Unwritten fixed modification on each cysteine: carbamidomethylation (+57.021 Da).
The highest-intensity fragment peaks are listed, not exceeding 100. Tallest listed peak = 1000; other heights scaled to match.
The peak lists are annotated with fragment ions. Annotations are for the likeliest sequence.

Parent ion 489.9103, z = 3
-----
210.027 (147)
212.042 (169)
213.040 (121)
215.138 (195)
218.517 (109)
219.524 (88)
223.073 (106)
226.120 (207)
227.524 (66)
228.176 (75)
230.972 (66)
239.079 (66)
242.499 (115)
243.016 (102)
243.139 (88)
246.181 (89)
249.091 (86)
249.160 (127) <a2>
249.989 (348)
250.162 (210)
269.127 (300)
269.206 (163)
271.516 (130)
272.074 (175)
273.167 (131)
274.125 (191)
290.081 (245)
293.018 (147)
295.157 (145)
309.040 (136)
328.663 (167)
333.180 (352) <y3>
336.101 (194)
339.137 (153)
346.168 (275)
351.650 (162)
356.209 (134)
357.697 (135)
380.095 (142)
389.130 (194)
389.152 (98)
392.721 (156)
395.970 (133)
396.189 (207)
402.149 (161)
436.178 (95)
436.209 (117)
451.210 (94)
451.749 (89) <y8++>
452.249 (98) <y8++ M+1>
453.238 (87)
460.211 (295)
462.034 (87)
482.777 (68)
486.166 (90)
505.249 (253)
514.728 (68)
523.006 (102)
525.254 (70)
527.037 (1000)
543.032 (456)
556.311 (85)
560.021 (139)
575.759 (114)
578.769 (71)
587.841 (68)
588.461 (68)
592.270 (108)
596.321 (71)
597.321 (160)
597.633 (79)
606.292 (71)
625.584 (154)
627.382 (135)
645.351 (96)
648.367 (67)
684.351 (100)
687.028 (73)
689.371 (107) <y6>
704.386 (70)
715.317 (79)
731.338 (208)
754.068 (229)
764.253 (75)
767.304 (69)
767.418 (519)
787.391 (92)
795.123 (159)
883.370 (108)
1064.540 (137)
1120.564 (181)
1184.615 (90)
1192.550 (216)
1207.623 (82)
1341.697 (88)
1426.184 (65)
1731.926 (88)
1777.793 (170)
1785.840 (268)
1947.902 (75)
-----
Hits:
#1 YLCEVNKVEDAK (confidence 0.90)
Modifications: only the fixed ones; Calculated mass: 1466.7075 Da; Error: +1.0 ppm; Matched intensity: 5%; Bonds covered: 3 of 11; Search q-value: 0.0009; Source protein: Galactose transporter (GAL2, P13181); Protein positions: 268-279; Protein's organism: Saccharomyces cerevisiae; Precursor neutral mass: 1466.709 Da; Residues the ladder does not order: Y1-E4, V5-N6, K7-E9, D10-K12

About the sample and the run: Sample: Saccharomyces cerevisiae. Sample details: material: cells; treatment: GFP-Trap pull-down of NS-mtGFP; medium: SLac-Ura with 0.5% galactose; time: 20 h growth; extract: on-bead tryptic digest. Cleavage enzyme: trypsin. The instrument in this experiment was impact II. The peak lists were processed by MaxQuant, which moves fragments of known charge to their 1+ m/z.